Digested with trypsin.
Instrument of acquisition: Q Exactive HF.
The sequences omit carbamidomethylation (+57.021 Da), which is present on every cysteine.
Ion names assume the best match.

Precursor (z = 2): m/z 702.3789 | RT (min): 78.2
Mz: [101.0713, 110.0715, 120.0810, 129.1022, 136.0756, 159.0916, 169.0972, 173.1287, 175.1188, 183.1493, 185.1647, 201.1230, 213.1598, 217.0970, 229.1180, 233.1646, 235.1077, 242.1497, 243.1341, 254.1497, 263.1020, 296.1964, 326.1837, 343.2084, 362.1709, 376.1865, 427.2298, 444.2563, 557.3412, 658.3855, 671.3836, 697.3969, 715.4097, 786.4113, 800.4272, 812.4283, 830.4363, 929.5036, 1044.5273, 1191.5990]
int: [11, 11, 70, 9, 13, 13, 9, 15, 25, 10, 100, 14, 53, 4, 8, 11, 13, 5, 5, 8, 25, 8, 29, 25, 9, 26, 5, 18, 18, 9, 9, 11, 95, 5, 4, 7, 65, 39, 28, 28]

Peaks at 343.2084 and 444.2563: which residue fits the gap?
gap=101.0479; residue=threonine (T); residue mass=101.0477

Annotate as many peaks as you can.
120.0810: imm F, 169.0972: internal PA, 175.1188: y1, 185.1647: a2, 213.1598: b2, 235.1077: internal FD-CO, 263.1020: internal FD, 326.1837: y3-NH3, 343.2084: y3, 362.1709: internal FDV, 376.1865: internal LFD, 427.2298: y4-NH3, 444.2563: y4, 557.3412: y5, 658.3855: y6, 697.3969: y7-H2O, 715.4097: y7, 812.4283: y8-H2O, 830.4363: y8, 929.5036: y9, 1044.5273: y10, 1191.5990: y11

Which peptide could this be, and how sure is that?
VLFDVDGTLTPAR - 0.99